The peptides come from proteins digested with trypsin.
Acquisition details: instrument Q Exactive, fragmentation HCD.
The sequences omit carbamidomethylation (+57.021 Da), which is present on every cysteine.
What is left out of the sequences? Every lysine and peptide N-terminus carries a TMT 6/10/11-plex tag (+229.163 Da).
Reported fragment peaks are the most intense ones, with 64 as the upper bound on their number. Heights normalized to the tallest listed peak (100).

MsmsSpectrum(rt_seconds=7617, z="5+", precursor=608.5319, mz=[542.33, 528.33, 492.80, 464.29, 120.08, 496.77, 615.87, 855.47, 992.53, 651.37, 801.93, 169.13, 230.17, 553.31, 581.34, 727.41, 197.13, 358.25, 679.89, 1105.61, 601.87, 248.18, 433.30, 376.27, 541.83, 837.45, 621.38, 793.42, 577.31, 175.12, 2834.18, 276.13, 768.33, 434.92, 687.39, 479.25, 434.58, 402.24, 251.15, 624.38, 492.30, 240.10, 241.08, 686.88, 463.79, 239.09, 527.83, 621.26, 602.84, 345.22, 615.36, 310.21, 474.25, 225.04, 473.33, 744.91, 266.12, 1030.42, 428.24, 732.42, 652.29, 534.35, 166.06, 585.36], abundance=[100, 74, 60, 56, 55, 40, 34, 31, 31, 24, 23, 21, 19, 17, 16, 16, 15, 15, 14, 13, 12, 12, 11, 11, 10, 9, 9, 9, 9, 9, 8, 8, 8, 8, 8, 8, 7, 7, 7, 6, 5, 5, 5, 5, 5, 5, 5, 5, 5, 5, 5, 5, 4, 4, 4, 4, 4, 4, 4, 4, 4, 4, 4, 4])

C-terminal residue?
The residue is arginine (R).

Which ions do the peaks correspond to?
y1+	175.12
y3+	345.22
y4+	402.24
b2++	358.25
b4++	464.29
b5++	492.80
b6++	542.33
b7++	615.87
b8++	679.89
b10++	801.93
b11++	837.45
y7-CH4SO+	727.41
y8-CH4SO+	855.47
y9-CH4SO+	992.53
y10-CH4SO+	1105.61
b10-NH3++	793.42
internal-PV-CO	169.13
internal-PV	197.13
internal-IH	251.15
internal-HQ	266.12
internal-FQ	276.13
internal-PVI	310.21
imm(F)	120.08
cleaved tag	230.17

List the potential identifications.
QKPDGVFQEDAPVIHQEM[Oxidation]IGGLR
Estimated confidence: probable, 90%